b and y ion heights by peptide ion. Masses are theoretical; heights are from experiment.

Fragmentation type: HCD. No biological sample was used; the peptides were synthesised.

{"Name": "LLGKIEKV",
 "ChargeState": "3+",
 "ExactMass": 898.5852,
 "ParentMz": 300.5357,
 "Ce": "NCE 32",
 "mz_array": [118.086, 246.181, 337.216, 375.224, 412.292, 488.308, 673.424],
 "intensity_array": [35, 100, 9, 29, 27, 31, 36],
 "ann": ["y1", "y2", "y6(2+)", "y3", "b4", "y4", "y6"]}

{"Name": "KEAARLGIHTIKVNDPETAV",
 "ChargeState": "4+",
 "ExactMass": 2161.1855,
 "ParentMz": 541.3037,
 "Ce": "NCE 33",
 "mz_array": [118.086, 189.123, 258.145, 290.171, 359.877, 363.716, 420.259, 473.293, 488.788, 511.307, 536.298, 539.312, 549.649, 556.320, 582.000, 595.854, 625.015, 658.697, 659.901, 682.376, 709.436, 766.457, 823.970, 839.510, 937.018, 976.569, 1190.700],
 "intensity_array": [100, 53, 2, 5, 2, 1, 3, 1, 19, 8, 1, 16, 27, 2, 7, 11, 23, 13, 4, 8, 2, 8, 19, 4, 3, 2, 2],
 "ann": ["y1", "y2", "b2", "y3", "b10(3+)", "b7(2+)", "b8(2+)", "b13(3+)", "b9(2+)", "b14(3+)", "y15(3+)", "b10(2+)", "b15(3+)", "b5", "b16(3+)", "b11(2+)", "b17(3+)", "b18(3+)", "b12(2+)", "b19(3+)", "b13(2+)", "b14(2+)", "b15(2+)", "b8", "b17(2+)", "b9", "b11"]}

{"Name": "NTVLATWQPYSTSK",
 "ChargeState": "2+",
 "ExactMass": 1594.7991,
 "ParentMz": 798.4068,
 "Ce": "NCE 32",
 "mz_array": [147.113, 216.098, 234.145, 315.166, 335.193, 422.225, 428.250, 499.287, 585.288, 600.335, 682.341, 741.385, 810.399, 996.479, 1097.526, 1168.563, 1281.647, 1380.716],
 "intensity_array": [4, 40, 5, 30, 7, 13, 8, 2, 3, 3, 100, 3, 9, 18, 30, 37, 29, 5],
 "ann": ["y1", "b2", "y2", "b3", "y3", "y4", "b4", "b5", "y5", "b6", "y6", "y13(2+)", "y7", "y8", "y9", "y10", "y11", "y12"]}

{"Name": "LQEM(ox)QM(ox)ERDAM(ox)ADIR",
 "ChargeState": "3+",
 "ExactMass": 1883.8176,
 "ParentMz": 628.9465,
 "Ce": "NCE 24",
 "mz_array": [175.119, 242.150, 288.203, 311.155, 346.673, 371.193, 403.230, 474.267, 482.237, 518.228, 539.736, 546.759, 597.250, 620.276, 621.302, 632.768, 646.286, 684.306, 692.340, 706.286, 741.805, 757.823, 793.322, 799.318, 807.367, 822.345, 886.374, 922.365, 1078.466, 1264.530],
 "intensity_array": [1, 37, 47, 1, 1, 5, 1, 2, 3, 2, 1, 4, 1, 7, 2, 2, 1, 8, 1, 2, 1, 16, 1, 22, 1, 100, 8, 1, 1, 1],
 "ann": ["y1", "b2", "y2", "y5(2+)", "y6(2+)", "b3", "y3", "y4", "y8(2+)", "b4", "b8(2+)", "y9(2+)", "b9(2+)", "y10(2+)", "y5", "b10(2+)", "b5", "y11(2+)", "y6", "b11(2+)", "b12(2+)", "y12(2+)", "b6", "b13(2+)", "y7", "y13(2+)", "y14(2+)", "b7", "b8", "b10"]}

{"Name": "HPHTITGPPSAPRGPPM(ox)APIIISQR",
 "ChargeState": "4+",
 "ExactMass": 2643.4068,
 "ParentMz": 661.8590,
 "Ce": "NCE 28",
 "mz_array": [175.119, 235.119, 303.178, 372.693, 390.210, 413.761, 421.219, 449.279, 469.581, 501.932, 503.294, 513.262, 548.780, 583.295, 586.310, 606.974, 616.378, 634.352, 703.868, 729.462, 744.379, 752.394, 774.938, 826.515, 853.972, 874.438, 902.499, 909.957, 1015.025],
 "intensity_array": [10, 21, 5, 7, 29, 93, 27, 9, 6, 13, 64, 11, 15, 44, 6, 17, 89, 30, 19, 26, 25, 16, 34, 92, 11, 34, 43, 100, 13],
 "ann": ["y1", "b2", "y2", "b7(2+)", "y3", "y7(2+)", "b8(2+)", "y8(2+)", "b14(3+)", "b15(3+)", "y4", "b10(2+)", "b11(2+)", "b17(3+)", "b5", "b18(3+)", "y5", "y18(3+)", "b14(2+)", "y6", "b7", "b15(2+)", "y14(2+)", "y7", "y16(2+)", "b17(2+)", "y17(2+)", "b18(2+)", "b20(2+)"]}